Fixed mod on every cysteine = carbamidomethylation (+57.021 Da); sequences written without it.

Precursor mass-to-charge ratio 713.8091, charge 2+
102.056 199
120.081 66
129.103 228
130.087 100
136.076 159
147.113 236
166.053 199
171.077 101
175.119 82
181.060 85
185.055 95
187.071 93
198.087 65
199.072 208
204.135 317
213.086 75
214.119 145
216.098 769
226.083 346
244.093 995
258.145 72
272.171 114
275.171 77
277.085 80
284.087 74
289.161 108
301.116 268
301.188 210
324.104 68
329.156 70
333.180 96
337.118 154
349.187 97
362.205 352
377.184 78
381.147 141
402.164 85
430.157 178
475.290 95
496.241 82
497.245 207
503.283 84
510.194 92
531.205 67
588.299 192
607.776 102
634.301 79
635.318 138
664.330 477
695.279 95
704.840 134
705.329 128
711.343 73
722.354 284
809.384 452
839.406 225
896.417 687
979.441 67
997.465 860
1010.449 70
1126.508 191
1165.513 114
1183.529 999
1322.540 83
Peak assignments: Imm-E at 102.056, y1-H2O at 129.103, y1-NH3 at 130.087, y1 at 147.113, EG internal at 187.071, a2 at 216.098, b2-H2O at 226.083, b2 at 244.093, y2-NH3 at 258.145, y2 at 275.171, b3-NH3 at 284.087, b3 at 301.116, y3 at 362.205, a4 at 402.164, b4 at 430.157, y4 at 475.290, b5 at 531.205, y5 at 635.318, y6-NH3 at 705.329, y6 at 722.354, y7 at 809.384, y8 at 896.417, y9 at 997.465, y10 at 1126.508, y11-H2O at 1165.513, y11 at 1183.529
Shortlist:
1. NEGETSSSCLSQK (confident)
PTMs: only the fixed ones
Chemical formula: C54H91N17O26S
Calculated mass: 1425.6042 Da
Matched intensity: 62%
Bonds covered: 11 of 12
Organism: Gallus gallus

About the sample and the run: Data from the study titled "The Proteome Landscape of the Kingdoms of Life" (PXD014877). The sample: organism: Gallus gallus; fraction: high-pH fraction 7. Enzymatic digestion was performed using trypsin. Note that the data were acquired on Q Exactive with HCD fragmentation.